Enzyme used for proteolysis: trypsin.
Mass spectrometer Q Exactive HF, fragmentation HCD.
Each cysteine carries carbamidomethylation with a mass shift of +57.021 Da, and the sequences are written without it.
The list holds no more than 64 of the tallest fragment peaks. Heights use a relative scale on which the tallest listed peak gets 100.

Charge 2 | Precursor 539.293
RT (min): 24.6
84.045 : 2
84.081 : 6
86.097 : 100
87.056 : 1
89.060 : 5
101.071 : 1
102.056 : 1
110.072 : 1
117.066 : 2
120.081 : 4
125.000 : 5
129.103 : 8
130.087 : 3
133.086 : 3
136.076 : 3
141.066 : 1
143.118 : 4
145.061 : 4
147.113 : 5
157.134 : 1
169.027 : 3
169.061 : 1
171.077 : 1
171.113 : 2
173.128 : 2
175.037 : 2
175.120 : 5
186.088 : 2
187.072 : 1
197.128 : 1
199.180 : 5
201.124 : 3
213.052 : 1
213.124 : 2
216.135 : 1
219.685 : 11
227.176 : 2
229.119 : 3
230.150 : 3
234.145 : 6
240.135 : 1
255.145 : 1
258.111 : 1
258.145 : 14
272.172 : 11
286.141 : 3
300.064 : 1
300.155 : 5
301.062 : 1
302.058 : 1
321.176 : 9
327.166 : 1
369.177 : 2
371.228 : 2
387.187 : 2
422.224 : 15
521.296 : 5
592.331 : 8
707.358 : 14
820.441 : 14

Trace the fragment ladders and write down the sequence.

Converting the precursor at m/z 539.293 (2+) to neutral mass gives 1076.571 Da.

y ladder from the C-terminus, baseline water + proton = 19.018:
y1 147.113: +128.095 = K
y2 234.145: +87.032 = S
y3 321.176: +87.031 = S
y4 422.224: +101.048 = T
y5 521.296: +99.072 = V
y6 592.331: +71.035 = A
y7 707.358: +115.027 = D
y8 820.441: +113.083 = L/I
The last y ion falls 257.14 short of MH+, which corresponds to a gap consistent with E + K, or R + T

The b ladder begins at 1.007 (a proton) and is read from the N-terminus:
b2 145.061: +144.054 = a gap consistent with G + S
b3 258.145: +113.084 = L/I
b4 371.228: +113.083 = L/I

So far the sequence reads <144.054>LLDAVTSSK, with masses in place of the unread parts. Each L may be isoleucine.

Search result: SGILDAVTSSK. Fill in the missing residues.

The gap of 144.054 is SG, calculated 144.053.
Peptide mass: 1076.571 Da (calculated).

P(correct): 99%
Identified fragments: L/I immonium (86.097), y4 (422.224), y7 (707.358), y8 (820.441), b3 (258.145), y3 (321.176), y6 (592.331), y1-H2O (129.103), K-NH3 immonium (84.081), y2 (234.145), y1 (147.113), internal LDA (300.155), internal IL-CO (199.180), y5 (521.296), internal GI-CO (143.118), b2 (145.061), a3 (230.150), internal DAV (286.141), y1-NH3 (130.087), internal VT (201.124), internal LD (229.119), internal IL (227.176), internal GI (171.113), internal DAVT (387.187), b4 (371.228), a2 (117.066), internal VT-CO (173.128), internal DA (187.072), y2-H2O (216.135), b3-H2O (240.135)